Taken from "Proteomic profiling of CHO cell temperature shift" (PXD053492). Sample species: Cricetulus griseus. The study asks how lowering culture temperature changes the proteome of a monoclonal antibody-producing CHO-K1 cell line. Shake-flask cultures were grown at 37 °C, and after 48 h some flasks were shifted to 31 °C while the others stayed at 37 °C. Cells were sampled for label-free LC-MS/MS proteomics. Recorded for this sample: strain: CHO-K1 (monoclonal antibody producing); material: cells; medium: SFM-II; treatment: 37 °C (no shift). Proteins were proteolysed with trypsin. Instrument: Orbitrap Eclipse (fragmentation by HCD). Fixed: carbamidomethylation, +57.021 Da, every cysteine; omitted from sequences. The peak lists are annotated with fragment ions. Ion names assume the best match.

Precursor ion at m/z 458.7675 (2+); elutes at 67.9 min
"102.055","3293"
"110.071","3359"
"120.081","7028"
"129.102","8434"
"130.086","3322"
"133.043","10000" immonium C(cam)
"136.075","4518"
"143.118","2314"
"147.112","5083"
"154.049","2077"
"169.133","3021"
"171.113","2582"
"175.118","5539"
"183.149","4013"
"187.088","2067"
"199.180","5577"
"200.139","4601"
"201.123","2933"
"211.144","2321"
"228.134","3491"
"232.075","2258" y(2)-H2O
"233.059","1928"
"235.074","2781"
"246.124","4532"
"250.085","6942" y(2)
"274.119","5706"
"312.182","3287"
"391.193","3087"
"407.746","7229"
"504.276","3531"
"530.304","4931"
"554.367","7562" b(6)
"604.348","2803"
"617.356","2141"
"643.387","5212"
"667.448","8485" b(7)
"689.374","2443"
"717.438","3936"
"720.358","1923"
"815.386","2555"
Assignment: KGLIAAICA
Probability correct: 0.65
Runners-up: none close
Precursor neutral mass: 915.520 Da